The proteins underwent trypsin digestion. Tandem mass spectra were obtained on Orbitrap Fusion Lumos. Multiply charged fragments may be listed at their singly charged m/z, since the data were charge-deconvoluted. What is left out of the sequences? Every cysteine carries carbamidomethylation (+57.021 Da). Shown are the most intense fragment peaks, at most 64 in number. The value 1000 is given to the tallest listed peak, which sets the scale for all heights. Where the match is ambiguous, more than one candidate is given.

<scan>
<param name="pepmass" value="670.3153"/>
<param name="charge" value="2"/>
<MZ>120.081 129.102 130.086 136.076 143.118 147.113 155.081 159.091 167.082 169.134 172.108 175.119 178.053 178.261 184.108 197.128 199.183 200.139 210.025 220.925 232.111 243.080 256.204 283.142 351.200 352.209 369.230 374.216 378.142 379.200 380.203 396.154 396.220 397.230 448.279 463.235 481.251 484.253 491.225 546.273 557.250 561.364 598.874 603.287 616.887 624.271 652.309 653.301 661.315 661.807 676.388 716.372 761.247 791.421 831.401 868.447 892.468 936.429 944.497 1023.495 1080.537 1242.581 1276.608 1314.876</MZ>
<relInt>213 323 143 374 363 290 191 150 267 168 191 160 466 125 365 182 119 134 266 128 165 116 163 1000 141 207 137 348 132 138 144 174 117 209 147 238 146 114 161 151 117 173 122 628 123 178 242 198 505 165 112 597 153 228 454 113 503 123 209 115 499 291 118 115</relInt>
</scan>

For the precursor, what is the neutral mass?
Subtract 1.00728 from the m/z and multiply the result by 2: 1338.616 Da.

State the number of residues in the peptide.
12 amino acid residues.

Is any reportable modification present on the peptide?
The answer is no.

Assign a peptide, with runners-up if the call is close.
{"QMGMTDDLSTIK": "near certain"}

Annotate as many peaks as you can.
[(129.102, "y1-H2O"), (130.086, "y1-NH3"), (147.113, "y1"), (232.111, "a2"), (243.080, "b2-NH3"), (396.220, "y7^2+"), (448.279, "y4"), (561.364, "y5"), (661.315, "precursor-H2O^2+"), (661.807, "precursor-NH3^2+"), (676.388, "y6"), (791.421, "y7"), (892.468, "y8"), (1023.495, "y9"), (1080.537, "y10")]

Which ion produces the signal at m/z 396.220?
It is y7^2+ at m/z 396.220: the last 7 residues (DDLSTIK), charge 2+.

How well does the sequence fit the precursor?
The m/z should be 670.3152 in theory, so the error is +0.1 ppm.

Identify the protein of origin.
Cyclin-dependent kinase 13 (Cdk13, Q69ZA1), residues 1030 to 1041.

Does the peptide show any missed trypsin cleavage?
Missed sites: 0.